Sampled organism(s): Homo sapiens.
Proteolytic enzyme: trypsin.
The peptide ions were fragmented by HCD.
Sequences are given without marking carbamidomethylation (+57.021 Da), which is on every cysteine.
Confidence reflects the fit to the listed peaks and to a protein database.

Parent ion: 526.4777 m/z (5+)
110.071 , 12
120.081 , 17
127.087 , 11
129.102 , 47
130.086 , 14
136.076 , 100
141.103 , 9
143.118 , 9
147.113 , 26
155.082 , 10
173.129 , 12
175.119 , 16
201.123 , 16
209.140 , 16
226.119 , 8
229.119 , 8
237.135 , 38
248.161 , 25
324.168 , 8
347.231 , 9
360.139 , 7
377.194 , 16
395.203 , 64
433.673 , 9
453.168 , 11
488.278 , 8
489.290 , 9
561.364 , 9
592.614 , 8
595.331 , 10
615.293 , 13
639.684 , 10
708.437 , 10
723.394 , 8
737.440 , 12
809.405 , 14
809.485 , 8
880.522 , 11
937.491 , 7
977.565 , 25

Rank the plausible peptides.
HVSAYGPGLSHGM[Oxidation]VNKPATFTIVTK
Certainty: confident

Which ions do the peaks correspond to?
Imm-H (110.071); Imm-F (120.081); int GP-CO (127.087); y1-H2O+ (129.102); y1-NH3+ (130.086); Imm-Y (136.076); y1+ (147.113); int GP (155.082); int LS-CO (173.129); int LS (201.123); a2+ (209.140); b2+ (237.135); y2+ (248.161); b3+ (324.168); y3+ (347.231); b4-H2O+ (377.194); b4+ (395.203); y9++ (489.290); y5+ (561.364); b6+ (615.293); y18+++ (639.684); y6+ (708.437); y7+ (809.485); y8+ (880.522); y9+ (977.565)

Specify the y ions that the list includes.
y1, y2, y3, y5, y6, y7, y8, y9 and y18.

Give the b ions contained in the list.
b2, b3, b4 and b6.